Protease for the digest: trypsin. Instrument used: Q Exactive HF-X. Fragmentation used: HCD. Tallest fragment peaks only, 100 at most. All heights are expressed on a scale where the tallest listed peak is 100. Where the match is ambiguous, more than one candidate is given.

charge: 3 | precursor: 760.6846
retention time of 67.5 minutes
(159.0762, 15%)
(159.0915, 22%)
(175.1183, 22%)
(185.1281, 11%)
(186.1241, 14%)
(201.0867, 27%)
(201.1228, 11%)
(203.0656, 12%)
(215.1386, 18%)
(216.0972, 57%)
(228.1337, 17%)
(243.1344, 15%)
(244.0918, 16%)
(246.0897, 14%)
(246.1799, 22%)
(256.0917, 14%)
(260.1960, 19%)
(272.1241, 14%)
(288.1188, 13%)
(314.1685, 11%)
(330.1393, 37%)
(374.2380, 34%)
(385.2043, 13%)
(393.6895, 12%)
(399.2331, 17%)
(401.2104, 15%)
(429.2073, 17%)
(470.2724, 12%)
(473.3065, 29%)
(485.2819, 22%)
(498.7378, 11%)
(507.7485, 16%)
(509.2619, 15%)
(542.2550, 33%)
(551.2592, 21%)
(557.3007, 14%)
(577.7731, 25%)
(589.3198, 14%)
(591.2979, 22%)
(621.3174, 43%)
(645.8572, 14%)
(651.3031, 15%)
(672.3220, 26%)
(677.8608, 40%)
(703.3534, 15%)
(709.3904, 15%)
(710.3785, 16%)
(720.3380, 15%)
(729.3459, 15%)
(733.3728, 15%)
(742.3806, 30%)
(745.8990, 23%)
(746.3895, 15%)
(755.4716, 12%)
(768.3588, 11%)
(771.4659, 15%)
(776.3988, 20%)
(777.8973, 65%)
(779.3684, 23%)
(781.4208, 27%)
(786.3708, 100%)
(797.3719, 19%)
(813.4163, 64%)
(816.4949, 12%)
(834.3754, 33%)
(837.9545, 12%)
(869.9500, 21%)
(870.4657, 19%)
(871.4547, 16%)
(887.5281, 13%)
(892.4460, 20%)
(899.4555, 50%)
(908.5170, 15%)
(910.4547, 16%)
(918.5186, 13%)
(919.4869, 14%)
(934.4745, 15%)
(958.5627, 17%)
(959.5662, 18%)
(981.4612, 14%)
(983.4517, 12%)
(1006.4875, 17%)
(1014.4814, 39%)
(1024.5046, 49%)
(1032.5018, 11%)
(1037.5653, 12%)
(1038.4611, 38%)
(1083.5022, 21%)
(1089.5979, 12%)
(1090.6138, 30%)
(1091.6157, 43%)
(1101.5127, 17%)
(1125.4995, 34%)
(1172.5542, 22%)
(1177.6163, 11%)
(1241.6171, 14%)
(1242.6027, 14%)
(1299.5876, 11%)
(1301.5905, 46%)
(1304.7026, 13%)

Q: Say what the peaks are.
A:
ion	m/z
b9	1024.5046
y9	1038.4611
y10	1125.4995
y7	834.3754
b7-H2O	779.3684
y5	591.2979
b5-H2O	551.2592
b8-H2O	892.4460
b7	797.3719
y2	260.1960
b9-H2O	1006.4875
b8	910.4547
a2	159.0762
y6	720.3380
y8	981.4612
b11	1242.6027
a3	288.1188
b12	1299.5876

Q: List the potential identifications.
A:
1) EGEPRIDINMSGFNETDDLK, probability 0.99
Likely also present: RLEASDGGLDSAELAAELGM(+15.99)EHQAVVGAVK/4 at m/z 760.63, with y2 246.1799, y4 374.2380, b3 399.2331, b4 470.2724, y5 473.3065, b5 557.3007, b7 729.3459, y8 771.4659, b8 786.3708, b9 899.4555, b10 1014.4814, y10 1037.5653, b11 1101.5127, b12 1172.5542, y12 1241.6171, b13 1301.5905